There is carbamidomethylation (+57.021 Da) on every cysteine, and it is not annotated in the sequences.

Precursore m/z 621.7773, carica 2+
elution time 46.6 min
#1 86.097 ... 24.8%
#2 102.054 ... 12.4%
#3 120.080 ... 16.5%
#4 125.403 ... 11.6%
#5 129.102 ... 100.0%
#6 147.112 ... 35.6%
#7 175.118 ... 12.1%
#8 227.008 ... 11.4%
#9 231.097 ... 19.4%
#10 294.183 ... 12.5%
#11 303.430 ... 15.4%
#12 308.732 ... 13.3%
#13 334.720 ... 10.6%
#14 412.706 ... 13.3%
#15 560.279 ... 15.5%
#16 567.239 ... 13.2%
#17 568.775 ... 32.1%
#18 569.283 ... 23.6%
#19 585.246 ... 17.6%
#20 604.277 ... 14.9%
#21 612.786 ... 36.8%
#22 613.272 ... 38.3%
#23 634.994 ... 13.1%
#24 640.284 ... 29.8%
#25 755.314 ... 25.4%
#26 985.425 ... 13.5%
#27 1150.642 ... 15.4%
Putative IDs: {"EETKDWCFK": "99%"}
Modified residues: only the fixed ones | Mass error: +1.1 ppm | Protein: Zinc-type alcohol dehydrogenase-like protein (BATR1942_01760, A0ABM5LU97) | Residues: 182-190 | Measured neutral mass: 1241.540 Da | Order not fixed by the main ion series: E1-K4, W6-C7
Explained peaks:
#1 86.097 ... 24.8% [unassigned]
#2 102.054 ... 12.4% [a1]
#3 120.080 ... 16.5% [immonium F]
#4 125.403 ... 11.6% [unassigned]
#5 129.102 ... 100.0% [y1-18]
#6 147.112 ... 35.6% [y1]
#7 175.118 ... 12.1% [unassigned]
#8 227.008 ... 11.4% [unassigned]
#9 231.097 ... 19.4% [a2]
#10 294.183 ... 12.5% [y2]
#11 303.430 ... 15.4% [unassigned]
#12 308.732 ... 13.3% [unassigned]
#13 334.720 ... 10.6% [unassigned]
#14 412.706 ... 13.3% [unassigned]
#15 560.279 ... 15.5% [unassigned]
#16 567.239 ... 13.2% [unassigned]
#17 568.775 ... 32.1% [unassigned]
#18 569.283 ... 23.6% [unassigned]
#19 585.246 ... 17.6% [b5-18]
#20 604.277 ... 14.9% [unassigned]
#21 612.786 ... 36.8% [unassigned]
#22 613.272 ... 38.3% [precursor-17^2]
#23 634.994 ... 13.1% [unassigned]
#24 640.284 ... 29.8% [y4]
#25 755.314 ... 25.4% [y5]
#26 985.425 ... 13.5% [unassigned]
#27 1150.642 ... 15.4% [unassigned]

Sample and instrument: The sample analysed here came from Bacillus atrophaeus ATCC 9372. Recorded for this sample: strain: ATCC 9372; material: spores; extract: SDS-PAGE single band, trypsin digest. Enzymatic digestion was performed using trypsin. Spectrometer: Q Exactive HF.